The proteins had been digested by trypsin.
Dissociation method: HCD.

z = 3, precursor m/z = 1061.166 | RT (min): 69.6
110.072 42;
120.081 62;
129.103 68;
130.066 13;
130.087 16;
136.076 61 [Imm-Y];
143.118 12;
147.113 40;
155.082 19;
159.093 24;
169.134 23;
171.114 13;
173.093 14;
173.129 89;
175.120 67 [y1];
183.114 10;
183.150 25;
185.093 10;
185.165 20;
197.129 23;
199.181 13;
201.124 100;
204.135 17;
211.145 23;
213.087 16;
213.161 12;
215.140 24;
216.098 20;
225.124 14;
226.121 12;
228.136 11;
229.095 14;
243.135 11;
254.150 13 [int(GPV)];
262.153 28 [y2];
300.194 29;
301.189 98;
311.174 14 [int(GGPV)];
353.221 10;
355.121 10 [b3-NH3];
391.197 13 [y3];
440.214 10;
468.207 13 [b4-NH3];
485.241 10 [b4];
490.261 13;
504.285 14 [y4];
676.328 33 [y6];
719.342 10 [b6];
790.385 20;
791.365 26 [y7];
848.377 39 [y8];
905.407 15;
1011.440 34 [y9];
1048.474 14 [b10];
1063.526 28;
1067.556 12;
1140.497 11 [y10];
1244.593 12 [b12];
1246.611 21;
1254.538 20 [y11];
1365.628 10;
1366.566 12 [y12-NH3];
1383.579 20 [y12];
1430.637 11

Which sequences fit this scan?
1. QENLYASQGGPVILSQIENEYGN[Deamidated]GDIESR (confidence 0.98)

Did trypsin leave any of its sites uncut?
Missed cleavages: none.

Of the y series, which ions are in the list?
y1, y2, y3, y4, y6, y7, y8, y9, y10, y11 and y12.

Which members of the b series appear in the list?
b4, b6, b10 and b12.

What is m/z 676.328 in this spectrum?
m/z 676.328 = y6; the last 6 residues (GDIESR), charge 1+.